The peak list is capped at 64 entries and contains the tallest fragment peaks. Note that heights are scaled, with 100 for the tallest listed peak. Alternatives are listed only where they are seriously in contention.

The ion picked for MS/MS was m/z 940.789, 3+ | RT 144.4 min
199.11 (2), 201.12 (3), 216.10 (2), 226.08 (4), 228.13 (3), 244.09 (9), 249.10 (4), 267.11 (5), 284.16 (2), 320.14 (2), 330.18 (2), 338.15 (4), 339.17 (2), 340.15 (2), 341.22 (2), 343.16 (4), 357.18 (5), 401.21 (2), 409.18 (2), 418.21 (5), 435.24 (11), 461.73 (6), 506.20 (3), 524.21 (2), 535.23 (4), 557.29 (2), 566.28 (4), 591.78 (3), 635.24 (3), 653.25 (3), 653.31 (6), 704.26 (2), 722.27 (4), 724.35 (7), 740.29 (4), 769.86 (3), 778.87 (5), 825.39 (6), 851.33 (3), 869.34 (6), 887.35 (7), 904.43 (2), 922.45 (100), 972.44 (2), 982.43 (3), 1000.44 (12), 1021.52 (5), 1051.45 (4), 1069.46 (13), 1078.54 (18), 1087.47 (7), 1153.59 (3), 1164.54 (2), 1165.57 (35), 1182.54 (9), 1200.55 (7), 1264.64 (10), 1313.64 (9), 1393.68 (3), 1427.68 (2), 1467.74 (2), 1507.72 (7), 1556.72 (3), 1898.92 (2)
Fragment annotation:
435.24: y3 +PYR
566.28: y4 +M
653.31: y5 +S
724.35: y6 +A
825.39: y7 +T
922.45: y8 +P
461.73: y8 2+
1021.52: y9 +V
1078.54: y10 +G
1165.57: y11 +S
1264.64: y12 +V
1393.68: y13 +E
1507.72: y14 +N
267.11: b2 +EH
338.15: b3 +A
409.18: b4 +A
524.21: b5 +D
653.25: b6 +E
740.29: b7 +S
887.35: b8 +F
1000.44: b9 +L
1087.47: b10 +S
1200.55: b11 +L
1313.64: b12 +L
1427.68: b13 +N
1556.72: b14 +E
778.87: b14 2+
1898.92: b18
418.21: y3-NH3
904.43: y8-H2O
249.10: b2-H2O
320.14: b3-H2O
506.20: b5-H2O
635.24: b6-H2O
722.27: b7-H2O
869.34: b8-H2O
982.43: b9-H2O
1069.46: b10-H2O
535.23: b10-H2O 2+
1182.54: b11-H2O
591.78: b11-H2O 2+
769.86: b14-H2O 2+
972.44: a9
199.11: int(PT)
201.12: int(LS)
216.10: int(NE-CO)
226.08: int(NE-H2O)
228.13: int(LN)
244.09: int(NE)
339.17: int(LNE-H2O)
341.22: int(LLN)
343.16: int(NEV)
357.18: int(LNE)
Proposed sequence: EHAADESFLSLLNEVSGVPTASMPYR (99%)
PTMs: none; Matched intensity: 94%; Backbone bonds with an ion: 22 of 25; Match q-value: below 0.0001

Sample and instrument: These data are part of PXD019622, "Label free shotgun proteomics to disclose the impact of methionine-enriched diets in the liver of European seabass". Organism of origin: Dicentrarchus labrax. Sample details: material: liver; time: 85 days of feeding. Enzymatic digestion was performed using trypsin. Which instrument? Q Exactive.